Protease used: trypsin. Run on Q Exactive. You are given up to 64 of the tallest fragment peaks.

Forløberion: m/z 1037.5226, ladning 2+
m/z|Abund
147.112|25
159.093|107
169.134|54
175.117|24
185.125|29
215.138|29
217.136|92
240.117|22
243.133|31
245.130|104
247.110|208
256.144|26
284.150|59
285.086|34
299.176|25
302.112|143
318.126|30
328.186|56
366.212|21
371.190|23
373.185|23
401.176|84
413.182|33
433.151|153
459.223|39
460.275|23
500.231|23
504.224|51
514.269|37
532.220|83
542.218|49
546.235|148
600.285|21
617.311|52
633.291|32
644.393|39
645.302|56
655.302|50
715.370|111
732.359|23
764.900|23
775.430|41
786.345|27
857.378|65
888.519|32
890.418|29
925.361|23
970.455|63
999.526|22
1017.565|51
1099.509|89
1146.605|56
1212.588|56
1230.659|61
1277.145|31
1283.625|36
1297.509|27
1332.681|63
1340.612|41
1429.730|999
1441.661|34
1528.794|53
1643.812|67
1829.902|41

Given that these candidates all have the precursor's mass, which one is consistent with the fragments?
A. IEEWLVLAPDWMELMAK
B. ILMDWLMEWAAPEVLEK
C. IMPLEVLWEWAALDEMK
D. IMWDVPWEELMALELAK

D = IMWDVPWEELMALELAK.

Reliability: 99%
Matched peaks: y(12) = 1429.73 | int(MWD) = 433.15 | b(4) = 546.24 | int(WD) = 302.11 | y(12)^2 = 715.37 | imm. W = 159.09 | b(2) = 245.13 | a(2) = 217.14 | int(WDV) = 401.18 | int(MWDV) = 532.22 | y(14) = 1643.81 | y(11) = 1332.68 | y(10) = 1146.61 | b(5) = 645.30 | y(13) = 1528.79 | a(5) = 617.31 | y(9) = 1017.57 | int(PWEEL) = 655.30 | int(PWEE) = 542.22 | y(7) = 775.43 | y(15) = 1829.90 | y(6) = 644.39 | int(PWE) = 413.18 | y(8) = 888.52 | int(EL) = 243.13 | int(MW) = 318.13 | int(EL-CO) = 215.14 | int(PWEELM) = 786.35 | y(1) = 147.11 | y(4) = 460.28 | y(13)^2 = 764.90